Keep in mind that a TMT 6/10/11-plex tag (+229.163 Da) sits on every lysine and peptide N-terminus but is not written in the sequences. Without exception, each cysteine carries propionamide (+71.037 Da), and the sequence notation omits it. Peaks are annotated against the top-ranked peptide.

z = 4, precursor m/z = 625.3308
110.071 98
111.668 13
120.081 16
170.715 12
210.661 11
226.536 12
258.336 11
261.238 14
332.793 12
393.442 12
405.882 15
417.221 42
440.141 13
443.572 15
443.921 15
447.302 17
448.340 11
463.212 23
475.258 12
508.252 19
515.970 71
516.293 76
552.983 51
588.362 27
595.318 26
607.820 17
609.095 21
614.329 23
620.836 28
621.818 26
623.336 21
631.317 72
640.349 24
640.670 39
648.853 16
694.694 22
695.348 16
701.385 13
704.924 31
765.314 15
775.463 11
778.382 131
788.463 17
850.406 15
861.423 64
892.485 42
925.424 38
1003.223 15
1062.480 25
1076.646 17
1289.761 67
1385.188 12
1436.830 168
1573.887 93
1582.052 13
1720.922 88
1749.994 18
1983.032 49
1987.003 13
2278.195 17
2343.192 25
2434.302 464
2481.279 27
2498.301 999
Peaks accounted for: 417.221 = y4 | 516.293 = y5 +V | 631.317 = y6 +D | 778.382 = y7 +F | 925.424 = y8 +M[Oxidation] | 463.212 = y8^2+ | 1062.480 = y9 +H | 1076.646 = b5 | 588.362 = b6^2+ +V | 1289.761 = b7 +N | 1436.830 = b8 +F | 1573.887 = b9 +H | 1720.922 = b10 +M[Oxidation] | 623.336 = b11^3+ +F | 1983.032 = b12 +D | 694.694 = b13^3+ +V | 861.423 = y8-CH4SO | 701.385 = b4-H2O | 620.836 = precursor-H2O^4+ | 2498.301 = precursor | 110.071 = H immonium | 120.081 = F immonium
Candidates, best first:
  FQVDKVNFHM[Oxidation]FDVGGQR: secure, 99%
Mods: oxidation on M10
Calculated monoisotopic mass: 2497.2942 Da
Error: -0.0 ppm
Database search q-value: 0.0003
Neutral mass: 2497.294 Da
Order not fixed by the main ion series: F1-K5, G14-R17

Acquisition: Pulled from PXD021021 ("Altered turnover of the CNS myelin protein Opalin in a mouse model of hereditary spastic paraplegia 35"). Sample source (organism): Mus musculus. The study asks how loss of fatty acid 2-hydroxylase (FA2H), the cause of spastic paraplegia 35, changes the protein make-up of central nervous system myelin. Brain myelin from wild-type and FA2H knockout mice aged 6, 13 and 17 months was compared by TMT-labelled quantitative proteomics. Sample conditions: material: brain myelin; mixed conditions: wild type and FA2H knockout at 6, 13 and 17 months. The protease used was trypsin. The peptides were measured on LTQ Orbitrap Velos. The peak lists were processed by MaxQuant, which moves fragments of known charge to their 1+ m/z.